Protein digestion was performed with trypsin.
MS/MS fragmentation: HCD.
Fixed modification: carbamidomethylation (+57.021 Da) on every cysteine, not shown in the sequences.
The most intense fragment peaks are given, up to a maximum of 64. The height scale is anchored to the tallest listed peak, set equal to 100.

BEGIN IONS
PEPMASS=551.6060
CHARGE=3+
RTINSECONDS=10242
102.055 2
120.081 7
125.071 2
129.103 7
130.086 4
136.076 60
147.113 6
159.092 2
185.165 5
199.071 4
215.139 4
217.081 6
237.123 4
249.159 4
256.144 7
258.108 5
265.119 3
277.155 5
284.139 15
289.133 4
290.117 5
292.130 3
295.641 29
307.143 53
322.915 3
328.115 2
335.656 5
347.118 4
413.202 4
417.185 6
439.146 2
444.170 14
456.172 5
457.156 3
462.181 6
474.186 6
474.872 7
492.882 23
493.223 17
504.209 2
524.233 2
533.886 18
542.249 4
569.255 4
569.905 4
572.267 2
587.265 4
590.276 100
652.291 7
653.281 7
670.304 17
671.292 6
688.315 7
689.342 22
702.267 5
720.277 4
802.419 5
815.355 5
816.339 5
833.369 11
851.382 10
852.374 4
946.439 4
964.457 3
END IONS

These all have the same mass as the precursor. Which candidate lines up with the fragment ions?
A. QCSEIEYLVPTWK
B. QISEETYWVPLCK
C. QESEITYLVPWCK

Result: C, QESEITYLVPWCK. The counts of b and y ions that match are 1 for A, 6 for B and 13 for C.

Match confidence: almost certain, 99%
Peak annotations: imm. E at 102.055, y_1-H2O at 129.103, y_1-NH3 at 130.086, imm. Y at 136.076, y_1 at 147.113, imm. W at 159.092, int ES-H2O at 199.071, int IT at 215.139, int ES at 217.081, int TY-CO at 237.123, int YL-CO at 249.159, int PW-CO at 256.144, b_2 at 258.108, int TY at 265.119, int YL at 277.155, int PW at 284.139, y_2-H2O at 289.133, y_2-NH3 at 290.117, y_4^2 at 295.641, y_2 at 307.143, b_3-NH3 at 328.115, int WC at 347.118, int PWC at 444.170, b_4-H2O at 456.172, b_4-NH3 at 457.156, b_4 at 474.186, y_3 at 493.223, b_5-H2O at 569.255, y_4-H2O at 572.267, b_5 at 587.265, y_4 at 590.276, b_6-H2O at 670.304, b_6-NH3 at 671.292, b_6 at 688.315, y_5 at 689.342, y_6 at 802.419, b_7-H2O at 833.369, b_7 at 851.382, b_8-H2O at 946.439, b_8 at 964.457